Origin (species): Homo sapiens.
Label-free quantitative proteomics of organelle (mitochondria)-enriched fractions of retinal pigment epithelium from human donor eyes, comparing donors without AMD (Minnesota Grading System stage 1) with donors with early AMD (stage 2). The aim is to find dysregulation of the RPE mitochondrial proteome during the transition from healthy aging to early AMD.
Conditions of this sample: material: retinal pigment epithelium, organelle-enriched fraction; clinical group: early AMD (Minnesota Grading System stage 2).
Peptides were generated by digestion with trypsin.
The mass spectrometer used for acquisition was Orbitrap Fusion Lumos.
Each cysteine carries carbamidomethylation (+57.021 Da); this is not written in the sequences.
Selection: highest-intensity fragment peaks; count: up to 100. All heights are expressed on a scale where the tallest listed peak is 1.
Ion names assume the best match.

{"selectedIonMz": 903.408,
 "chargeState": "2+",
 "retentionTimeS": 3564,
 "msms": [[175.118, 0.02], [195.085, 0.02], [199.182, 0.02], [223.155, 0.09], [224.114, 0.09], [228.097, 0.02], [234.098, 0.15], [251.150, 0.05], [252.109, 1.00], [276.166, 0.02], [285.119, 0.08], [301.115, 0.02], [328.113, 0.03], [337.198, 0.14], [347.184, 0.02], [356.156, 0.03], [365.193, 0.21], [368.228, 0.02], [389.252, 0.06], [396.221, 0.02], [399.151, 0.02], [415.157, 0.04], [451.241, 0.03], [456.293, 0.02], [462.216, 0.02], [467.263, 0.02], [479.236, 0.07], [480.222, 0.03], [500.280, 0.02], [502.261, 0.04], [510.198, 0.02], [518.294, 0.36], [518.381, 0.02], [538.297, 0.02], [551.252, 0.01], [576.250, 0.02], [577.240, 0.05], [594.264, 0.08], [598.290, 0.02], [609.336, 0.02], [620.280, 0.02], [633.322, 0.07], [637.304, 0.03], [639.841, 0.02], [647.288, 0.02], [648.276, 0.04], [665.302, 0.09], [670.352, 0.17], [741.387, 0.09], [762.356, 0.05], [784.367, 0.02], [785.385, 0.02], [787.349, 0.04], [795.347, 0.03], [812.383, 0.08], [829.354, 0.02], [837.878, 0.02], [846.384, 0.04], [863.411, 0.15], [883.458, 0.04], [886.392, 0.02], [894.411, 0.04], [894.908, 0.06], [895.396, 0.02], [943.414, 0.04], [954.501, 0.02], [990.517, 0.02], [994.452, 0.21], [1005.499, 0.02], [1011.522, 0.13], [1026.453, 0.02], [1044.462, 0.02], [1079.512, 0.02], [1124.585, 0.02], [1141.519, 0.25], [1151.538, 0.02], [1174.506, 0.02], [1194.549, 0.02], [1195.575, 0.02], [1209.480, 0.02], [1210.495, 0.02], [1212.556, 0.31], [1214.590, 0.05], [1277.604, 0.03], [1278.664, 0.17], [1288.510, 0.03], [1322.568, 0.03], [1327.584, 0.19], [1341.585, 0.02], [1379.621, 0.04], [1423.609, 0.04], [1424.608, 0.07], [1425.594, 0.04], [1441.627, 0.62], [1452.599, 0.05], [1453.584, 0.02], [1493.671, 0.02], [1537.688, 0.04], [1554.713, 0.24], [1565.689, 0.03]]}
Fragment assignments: 389.252 [y3], 518.294 [y4], 633.322 [y5], 762.356 [y6], 863.411 [y7], 994.452 [y8], 1141.519 [y9], 1212.556 [y10], 1327.584 [y11], 1441.627 [y12], 1554.713 [y13], 846.384 [y14++], 252.109 [b3], 365.193 [b4], 479.236 [b5], 594.264 [b6], 665.302 [b7], 943.414 [b9], 1044.462 [b10], 500.280 [y4-H2O], 1194.549 [y10-H2O], 1423.609 [y12-H2O], 1424.608 [y12-NH3], 1537.688 [y13-NH3], 837.878 [y14-NH3++], 234.098 [b3-H2O], 347.184 [b4-H2O], 576.250 [b6-H2O], 577.240 [b6-NH3], 647.288 [b7-H2O], 648.276 [b7-NH3], 795.347 [b8-NH3], 1026.453 [b10-H2O], 224.114 [a3], 337.198 [a4], 451.241 [a5], 637.304 [a7], 894.411 [parent-H2O++], 223.155 [int. HI-CO], 251.150 [int. HI], 301.115 [int. NDA], 480.222 [int. HIND], 894.908 [parent-H2O++ isotope]
Shortlist: {"GGHINDAFMTEDERLT": 0.99}
Mods: none
Formula: C75H116N22O28S
Theoretical neutral mass: 1804.8050 Da
From protein: Collectrin (CLTRN, Q9HBJ8)
Position in protein: 205-220
Species: Homo sapiens
Order taken from the database: R14-T16